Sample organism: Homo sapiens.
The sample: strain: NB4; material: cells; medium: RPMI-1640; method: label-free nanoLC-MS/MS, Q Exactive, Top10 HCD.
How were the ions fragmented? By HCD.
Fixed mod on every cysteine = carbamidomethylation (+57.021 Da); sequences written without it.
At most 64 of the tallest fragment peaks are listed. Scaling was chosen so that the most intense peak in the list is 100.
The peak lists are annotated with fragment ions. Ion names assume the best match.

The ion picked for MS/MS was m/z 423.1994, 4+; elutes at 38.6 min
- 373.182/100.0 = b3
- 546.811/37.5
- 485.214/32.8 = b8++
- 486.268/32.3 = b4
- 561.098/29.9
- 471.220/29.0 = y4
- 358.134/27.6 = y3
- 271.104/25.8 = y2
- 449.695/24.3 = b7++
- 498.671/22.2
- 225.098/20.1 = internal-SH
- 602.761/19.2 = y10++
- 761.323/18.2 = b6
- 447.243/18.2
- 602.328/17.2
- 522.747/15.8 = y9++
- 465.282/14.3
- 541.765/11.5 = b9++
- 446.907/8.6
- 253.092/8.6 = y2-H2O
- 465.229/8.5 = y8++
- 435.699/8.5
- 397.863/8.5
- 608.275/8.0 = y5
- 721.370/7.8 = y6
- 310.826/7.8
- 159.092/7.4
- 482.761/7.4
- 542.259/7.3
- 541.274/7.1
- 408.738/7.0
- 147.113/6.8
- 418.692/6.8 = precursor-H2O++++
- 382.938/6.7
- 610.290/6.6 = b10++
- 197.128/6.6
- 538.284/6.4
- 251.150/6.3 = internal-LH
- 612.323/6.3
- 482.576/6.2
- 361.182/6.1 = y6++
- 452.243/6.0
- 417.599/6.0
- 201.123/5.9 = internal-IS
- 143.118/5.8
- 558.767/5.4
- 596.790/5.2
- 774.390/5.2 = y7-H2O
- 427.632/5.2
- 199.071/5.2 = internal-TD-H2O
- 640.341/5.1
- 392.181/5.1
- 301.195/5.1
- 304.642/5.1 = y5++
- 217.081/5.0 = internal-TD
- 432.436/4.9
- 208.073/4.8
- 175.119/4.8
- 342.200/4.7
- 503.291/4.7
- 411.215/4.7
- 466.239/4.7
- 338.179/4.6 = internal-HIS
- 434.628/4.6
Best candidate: RTDLCDHALHISHD
Confidence: 99%
Alternative assignments: -
PTMs: only the fixed ones; Molecular formula: C69H108N24O24S; Precursor mass error: -0.2 ppm; Intensity explained: 57%; Backbone bonds with an ion: 10 of 13; From protein: Protein canopy homolog 2 (CNPY2, Q9Y2B0); Position in protein: 167-180; Species: Homo sapiens; Precursor neutral mass: 1688.768 Da; Residues whose order the peaks leave open: R1-D3, H13-D14